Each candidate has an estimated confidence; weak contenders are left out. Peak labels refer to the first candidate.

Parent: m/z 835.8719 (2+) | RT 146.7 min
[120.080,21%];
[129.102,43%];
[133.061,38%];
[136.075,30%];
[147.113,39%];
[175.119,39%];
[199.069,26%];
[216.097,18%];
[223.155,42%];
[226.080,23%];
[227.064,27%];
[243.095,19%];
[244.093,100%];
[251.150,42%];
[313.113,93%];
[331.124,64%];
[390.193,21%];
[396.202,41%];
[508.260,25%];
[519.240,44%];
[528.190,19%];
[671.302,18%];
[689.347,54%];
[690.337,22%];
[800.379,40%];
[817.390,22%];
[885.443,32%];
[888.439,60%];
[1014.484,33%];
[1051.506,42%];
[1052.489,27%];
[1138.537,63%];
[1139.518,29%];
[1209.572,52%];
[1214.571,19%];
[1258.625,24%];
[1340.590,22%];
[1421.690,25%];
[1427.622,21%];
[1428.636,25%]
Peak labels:
244.09: b(2)
313.11: b(3)-H2O
331.12: b(3)
1138.54: y(10)
888.44: y(8)
689.35: y(6)
1209.57: y(11)
519.24: y(4)
129.10: y(1)-H2O
1051.51: y(9)
800.38: y(7)-NH3
147.11: y(1)
136.08: imm(Y)
227.06: b(2)-NH3
226.08: b(2)-H2O
390.19: y(3)
216.10: a(2)
First choice: DQSMASYAQGIENEK
Confidence in the match: secure, 99%
Close rivals: n/a
Mods: none
Formula: C68H107N19O28S
Precursor mass error: +2.3 ppm
Explained intensity: 56%
Backbone bonds with an ion: 10 of 14
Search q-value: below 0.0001
Source protein: ATP synthase subunit b (atp5pb, Q5XJJ3)
Residues: 136-150

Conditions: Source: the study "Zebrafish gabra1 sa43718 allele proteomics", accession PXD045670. The origin of the sample is Danio rerio. Sample conditions: material: whole brain homogenate. Digested with trypsin. Measurements were performed with Q Exactive as the instrument.